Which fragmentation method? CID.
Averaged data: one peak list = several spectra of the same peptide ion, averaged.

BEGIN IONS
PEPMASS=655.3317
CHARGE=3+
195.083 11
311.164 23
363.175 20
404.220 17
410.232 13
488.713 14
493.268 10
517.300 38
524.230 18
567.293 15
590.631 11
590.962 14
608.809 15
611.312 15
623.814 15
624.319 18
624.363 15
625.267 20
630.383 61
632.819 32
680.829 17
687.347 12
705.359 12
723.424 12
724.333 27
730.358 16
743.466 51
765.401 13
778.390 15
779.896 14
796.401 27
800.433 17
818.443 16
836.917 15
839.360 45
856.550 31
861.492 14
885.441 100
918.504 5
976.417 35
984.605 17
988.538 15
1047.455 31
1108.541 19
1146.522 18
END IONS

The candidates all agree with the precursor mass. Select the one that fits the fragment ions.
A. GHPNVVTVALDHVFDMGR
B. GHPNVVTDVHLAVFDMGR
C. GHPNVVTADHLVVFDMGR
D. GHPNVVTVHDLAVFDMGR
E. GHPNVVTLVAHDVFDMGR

E, peptide GHPNVVTLVAHDVFDMGR.

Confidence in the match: almost certain
Peak labels: 195.083 (b2), 311.164 (internal PNV), 363.175 (y3), 410.232 (internal PNVV), 488.713 (y8²⁺), 524.230 (y9²⁺), 590.631 (y16³⁺), 590.962 (y16³⁺ iso1), 624.363 (internal PNVVTL), 625.267 (y5), 680.829 (y12²⁺), 687.347 (b7-H2O), 705.359 (b7), 724.333 (y6), 730.358 (y13²⁺), 779.896 (y14²⁺), 800.433 (b8-H2O), 818.443 (b8), 836.917 (y15²⁺), 839.360 (y7), 885.441 (y16²⁺), 976.417 (y8), 988.538 (b10), 1047.455 (y9), 1146.522 (y10)